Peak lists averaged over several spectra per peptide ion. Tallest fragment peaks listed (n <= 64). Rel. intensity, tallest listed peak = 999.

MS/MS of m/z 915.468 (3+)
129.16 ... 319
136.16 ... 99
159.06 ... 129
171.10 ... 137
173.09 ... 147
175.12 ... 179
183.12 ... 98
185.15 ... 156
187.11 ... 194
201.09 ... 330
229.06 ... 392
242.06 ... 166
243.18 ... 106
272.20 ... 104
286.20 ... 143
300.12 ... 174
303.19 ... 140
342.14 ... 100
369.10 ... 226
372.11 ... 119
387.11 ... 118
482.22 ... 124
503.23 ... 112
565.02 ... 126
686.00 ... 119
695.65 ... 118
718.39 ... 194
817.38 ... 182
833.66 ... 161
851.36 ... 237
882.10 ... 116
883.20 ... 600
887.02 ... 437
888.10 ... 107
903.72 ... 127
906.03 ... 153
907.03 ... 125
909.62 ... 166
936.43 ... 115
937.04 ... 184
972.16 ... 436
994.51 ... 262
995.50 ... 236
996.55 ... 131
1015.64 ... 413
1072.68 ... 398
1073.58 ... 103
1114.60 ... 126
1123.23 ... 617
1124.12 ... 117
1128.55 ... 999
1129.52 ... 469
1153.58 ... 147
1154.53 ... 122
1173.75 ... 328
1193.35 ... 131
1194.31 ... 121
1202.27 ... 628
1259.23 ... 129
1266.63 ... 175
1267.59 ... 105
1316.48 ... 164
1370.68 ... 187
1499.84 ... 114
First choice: IDLGTTNSAVAAMEGGKPTIVTNAEGAR (very high)
PTMs: none | Molecular formula: C114H194N34O42S | Theoretical neutral mass: 2743.3811 Da | Cleavages seen: 20 of 27 | Stretches of unproven order: G15-K17, P18-I20, T22-N23, A24-E25, G26-A27
Fragment assignments:
129.16 ... 319 <?>
136.16 ... 99 <?>
159.06 ... 129 <?>
171.10 ... 137 <?>
173.09 ... 147 <?>
175.12 ... 179 <y1>
183.12 ... 98 <?>
185.15 ... 156 <?>
187.11 ... 194 <?>
201.09 ... 330 <a2>
229.06 ... 392 <b2>
242.06 ... 166 <?>
243.18 ... 106 <?>
272.20 ... 104 <?>
286.20 ... 143 <?>
300.12 ... 174 <?>
303.19 ... 140 <y3>
342.14 ... 100 <b3>
369.10 ... 226 <?>
372.11 ... 119 <?>
387.11 ... 118 <?>
482.22 ... 124 <b5-H2O>
503.23 ... 112 <y5>
565.02 ... 126 <y11^2+>
686.00 ... 119 <y14^2+>
695.65 ... 118 <?>
718.39 ... 194 <y7>
817.38 ... 182 <y8>
833.66 ... 161 <?>
851.36 ... 237 <y17^2+>
882.10 ... 116 <?>
883.20 ... 600 <?>
887.02 ... 437 <y18^2+>
888.10 ... 107 <?>
903.72 ... 127 <?>
906.03 ... 153 <?>
907.03 ... 125 <?>
909.62 ... 166 <precursor-H2O^3+>
936.43 ... 115 <y19^2+>
937.04 ... 184 <?>
972.16 ... 436 <y20^2+>
994.51 ... 262 <?>
995.50 ... 236 <?>
996.55 ... 131 <?>
1015.64 ... 413 <y21^2+>
1072.68 ... 398 <y22^2+>
1073.58 ... 103 <?>
1114.60 ... 126 <b12>
1123.23 ... 617 <y23^2+>
1124.12 ... 117 <?>
1128.55 ... 999 <y11>
1129.52 ... 469 <y11 isotope>
1153.58 ... 147 <?>
1154.53 ... 122 <?>
1173.75 ... 328 <y24^2+>
1193.35 ... 131 <?>
1194.31 ... 121 <?>
1202.27 ... 628 <y25^2+>
1259.23 ... 129 <?>
1266.63 ... 175 <?>
1267.59 ... 105 <?>
1316.48 ... 164 <y27^2+>
1370.68 ... 187 <y14>
1499.84 ... 114 <y15>

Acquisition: The sample material stems from Zea mays. Fragmentation mode: HCD. Fragment tolerance: 0.5 m/z.